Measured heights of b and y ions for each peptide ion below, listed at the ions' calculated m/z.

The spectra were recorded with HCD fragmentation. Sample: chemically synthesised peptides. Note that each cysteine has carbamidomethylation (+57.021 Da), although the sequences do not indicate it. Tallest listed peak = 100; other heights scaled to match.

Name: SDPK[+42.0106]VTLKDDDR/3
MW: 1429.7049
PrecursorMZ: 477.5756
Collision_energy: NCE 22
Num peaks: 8
175.1190 1 y1
203.0663 16 b2
290.1459 3 y2
481.2511 1 y8++
520.1998 1 y4
566.3038 3 y9++
614.8303 100 y10++
672.3437 2 y11++

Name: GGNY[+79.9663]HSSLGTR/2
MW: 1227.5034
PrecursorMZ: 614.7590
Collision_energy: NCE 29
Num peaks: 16
175.1190 25 y1
229.0931 10 b3
276.1666 7 y2
333.1881 43 y3
379.2012 7 y7++
446.2722 6 y4
472.1228 30 b4
500.7160 34 y8++
533.3042 48 y5
557.7375 60 y9++
586.2482 29 y10++
609.1817 30 b5
620.3362 100 y6
696.2137 12 b6
757.3951 72 y7
896.3298 8 b8

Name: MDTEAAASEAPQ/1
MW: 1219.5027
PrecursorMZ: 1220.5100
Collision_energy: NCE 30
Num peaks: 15
147.0764 9 y1
244.1292 100 y2
247.0747 5 b2
315.1663 21 y3
348.1224 9 b3
444.2089 14 y4
477.1650 8 b4
531.2409 5 y5
548.2021 20 b5
602.2780 2 y6
619.2392 39 b6
690.2763 29 b7
777.3083 11 b8
906.3510 12 b9
977.3881 5 b10

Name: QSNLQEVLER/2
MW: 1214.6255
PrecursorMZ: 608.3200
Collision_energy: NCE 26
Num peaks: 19
175.1190 20 y1
216.0979 24 b2
304.1616 25 y2
330.1408 12 b3
387.2112 4 y6++
417.2456 59 y3
443.2249 15 b4
443.7533 6 y7++
500.7747 2 y8++
516.3140 44 y4
544.2908 2 y9++
571.2834 3 b5
645.3566 92 y5
700.3260 2 b6
773.4152 100 y6
799.3945 2 b7
886.4993 26 y7
1000.5422 37 y8
1087.5742 15 y9

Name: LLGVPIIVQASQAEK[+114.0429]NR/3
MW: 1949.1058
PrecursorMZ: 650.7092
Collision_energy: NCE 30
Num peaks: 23
175.1190 6 y1
227.1754 50 b2
284.1969 64 b3
289.1619 7 y2
383.2653 13 b4
480.3181 8 b5
531.2997 10 y3
573.2865 5 y9++
622.8207 6 y10++
660.3423 14 y4
679.3628 12 y11++
706.4861 4 b7
731.3795 28 y5
735.9048 3 y12++
784.4312 100 y13++
833.9654 3 y14++
859.4380 14 y6
862.4761 8 y15++
946.4701 34 y7
1017.5072 40 y8
1145.5658 46 y9
1244.6342 26 y10
1357.7183 11 y11

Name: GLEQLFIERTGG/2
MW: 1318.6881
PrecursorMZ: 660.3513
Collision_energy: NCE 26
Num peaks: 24
133.0608 2 y2
171.1128 19 b2
234.1084 7 y3
300.1554 14 b3
390.2096 25 y4
428.2140 17 b4
446.7480 1 y8++
510.7773 7 y9++
519.2521 44 y5
541.2980 26 b5
543.8007 4 b9++
575.2986 8 y10++
594.3246 4 b10++
622.8353 2 b11++
631.8406 2 y11++
632.3362 55 y6
688.3665 13 b6
779.4046 100 y7
801.4505 6 b7
892.4887 35 y8
930.4931 3 b8
1020.5472 16 y9
1086.5942 7 b9
1149.5898 6 y10

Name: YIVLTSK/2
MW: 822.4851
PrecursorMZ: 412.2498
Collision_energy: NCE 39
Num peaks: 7
147.1128 56 y1
234.1448 100 y2
277.1547 17 b2
335.1925 100 y3
448.2766 35 y4
547.3450 31 y5
660.4291 4 y6

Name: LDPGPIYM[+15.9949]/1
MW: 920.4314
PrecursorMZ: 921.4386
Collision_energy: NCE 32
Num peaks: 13
166.0532 9 y1
229.1183 1 b2
326.1711 3 b3
329.1166 44 y2
383.1925 4 b4
442.2006 1 y3
480.2453 8 b5
539.2534 44 y4
593.3293 14 b6
596.2748 13 y5
693.3276 100 y6
756.3926 8 b7
808.3546 4 y7

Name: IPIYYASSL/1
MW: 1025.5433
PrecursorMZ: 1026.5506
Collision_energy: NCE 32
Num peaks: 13
211.1441 100 b2
219.1339 8 y2
306.1660 7 y3
324.2282 46 b3
377.2031 4 y4
487.2915 64 b4
540.2664 6 y5
650.3548 30 b5
703.3297 8 y6
721.3920 25 b6
808.4240 6 b7
895.4560 4 b8
913.4666 10 y8

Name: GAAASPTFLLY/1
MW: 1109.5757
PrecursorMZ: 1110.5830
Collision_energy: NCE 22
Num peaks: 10
358.1721 4 b5
455.2249 2 b6
556.2725 10 b7
703.3409 29 b8
753.4182 62 y6
816.4250 74 b9
840.4502 20 y7
911.4873 31 y8
929.5091 100 b10
982.5244 4 y9